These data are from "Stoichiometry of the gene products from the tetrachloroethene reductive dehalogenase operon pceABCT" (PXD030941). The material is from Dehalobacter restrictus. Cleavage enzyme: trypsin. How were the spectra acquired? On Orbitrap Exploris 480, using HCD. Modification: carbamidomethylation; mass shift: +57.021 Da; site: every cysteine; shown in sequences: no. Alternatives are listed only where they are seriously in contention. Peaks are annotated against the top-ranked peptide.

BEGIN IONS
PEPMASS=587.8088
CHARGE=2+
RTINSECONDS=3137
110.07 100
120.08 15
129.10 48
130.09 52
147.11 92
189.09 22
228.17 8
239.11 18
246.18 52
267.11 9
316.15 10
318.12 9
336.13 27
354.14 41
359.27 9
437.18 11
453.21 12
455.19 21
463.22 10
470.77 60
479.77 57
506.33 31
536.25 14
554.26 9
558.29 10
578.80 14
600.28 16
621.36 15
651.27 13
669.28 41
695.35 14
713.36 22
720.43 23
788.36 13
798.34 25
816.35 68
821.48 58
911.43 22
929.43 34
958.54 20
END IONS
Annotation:
- imm H, 110.07
- imm F, 120.08
- y1-H2O, 129.10
- y1-NH3, 130.09
- y1, 147.11
- a2, 189.09
- y2-H2O, 228.17
- internal HT, 239.11
- y2, 246.18
- internal EH, 267.11
- internal TVD, 316.15
- b3-H2O, 336.13
- b3, 354.14
- y3, 359.27
- b4-H2O, 437.18
- internal HTVD, 453.21
- b4, 455.19
- internal TVDF, 463.22
- y8-H2O++, 470.77
- y8++, 479.77
- y4, 506.33
- b5-H2O, 536.25
- b5, 554.26
- parent-H2O++, 578.80
- y5, 621.36
- b6-H2O, 651.27
- b6, 669.28
- y6, 720.43
- a7, 788.36
- b7-H2O, 798.34
- b7, 816.35
- y7, 821.48
- b8-H2O, 911.43
- b8, 929.43
- y8, 958.54
Best match: SEHTVDFLVK - very strong, 99%
Mods: none | Formula: C53H83N13O17 | Precursor error: +0.1 ppm | Cleavages seen: 8 of 9 | Measured neutral mass: 1173.603 Da | Peptide ends: one end was not made by the enzyme | Residues whose order the peaks leave open: S1-E2